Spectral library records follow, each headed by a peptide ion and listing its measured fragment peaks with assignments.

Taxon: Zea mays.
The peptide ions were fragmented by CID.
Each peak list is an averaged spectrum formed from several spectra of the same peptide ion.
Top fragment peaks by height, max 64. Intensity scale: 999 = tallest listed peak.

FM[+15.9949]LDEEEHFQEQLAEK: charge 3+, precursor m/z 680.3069
214.082	136
295.105	208 <b2>
345.128	79
493.229	62
499.317	65
523.216	62 <b4>
565.284	92 <y9^2+>
579.297	192
584.244	82
585.591	126
586.267	73
588.255	87 <b5-64>
593.298	64
597.728	166 <b9^2+>
610.286	175
631.617	212
631.944	136
638.772	80
640.204	74
646.326	180
647.331	184
652.961	89
658.968	456 <precursor-64^3+>
659.294	265 <precursor-64^3+ M+1>
659.641	281
659.962	404
660.631	117
662.262	92
668.986	81
674.291	156 <precursor-18^3+>
674.965	119
675.953	81
694.828	65
699.811	71
717.368	122 <y6>
734.786	122
758.674	107
760.278	79
768.588	111
772.827	63
787.275	63
789.410	63
790.297	94 <b12^2+>
794.312	63
815.343	76
816.352	228 <y13^2+>
816.850	315 <y13^2+ M+1>
830.466	67
832.337	88
845.419	180 <y7>
850.404	102
854.905	245
872.892	845 <y14^2+>
873.396	999 <b14-18^2+>
888.412	110
889.908	90
891.886	79
911.469	73
914.926	130
918.502	121
931.951	71
938.962	65
946.424	494 <y15^2+>
992.471	131 <y8>
ID confidence: 99%